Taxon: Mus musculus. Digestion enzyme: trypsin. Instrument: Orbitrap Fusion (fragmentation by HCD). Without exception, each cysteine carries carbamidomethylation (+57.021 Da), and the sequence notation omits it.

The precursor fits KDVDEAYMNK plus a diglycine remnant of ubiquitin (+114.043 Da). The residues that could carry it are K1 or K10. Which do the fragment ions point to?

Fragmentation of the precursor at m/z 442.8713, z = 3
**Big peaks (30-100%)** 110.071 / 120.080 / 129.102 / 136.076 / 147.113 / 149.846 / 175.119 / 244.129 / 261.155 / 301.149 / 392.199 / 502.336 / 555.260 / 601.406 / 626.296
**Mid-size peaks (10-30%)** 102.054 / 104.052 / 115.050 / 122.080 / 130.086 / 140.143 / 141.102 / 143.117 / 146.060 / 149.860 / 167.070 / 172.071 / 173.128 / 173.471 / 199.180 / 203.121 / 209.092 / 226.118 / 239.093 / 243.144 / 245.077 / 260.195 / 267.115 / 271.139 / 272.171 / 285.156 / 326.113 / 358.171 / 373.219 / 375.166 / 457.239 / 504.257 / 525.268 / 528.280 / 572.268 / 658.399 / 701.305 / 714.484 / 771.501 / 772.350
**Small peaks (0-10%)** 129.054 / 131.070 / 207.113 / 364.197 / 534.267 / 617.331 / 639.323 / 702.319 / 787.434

K[GG]DVDEAYMNK, with K1 as the site. The observation of y1+ at 147.113, y3+ at 392.199 and y4+ at 555.260 is consistent with K1 and inconsistent with K10.

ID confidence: 0.99
Fragment ions: 147.11: y1+; 261.16: y2+; 392.20: y3+; 555.26: y4+; 626.30: y5+; 358.17: b2+; 457.24: b3+; 572.27: b4+; 701.31: b5+; 772.35: b6+; 129.10: y1-H2O+; 130.09: y1-NH3+; 243.14: y2-H2O+; 244.13: y2-NH3+; 375.17: y3-NH3+; 102.05: immonium E; 104.05: immonium M; 136.08: immonium Y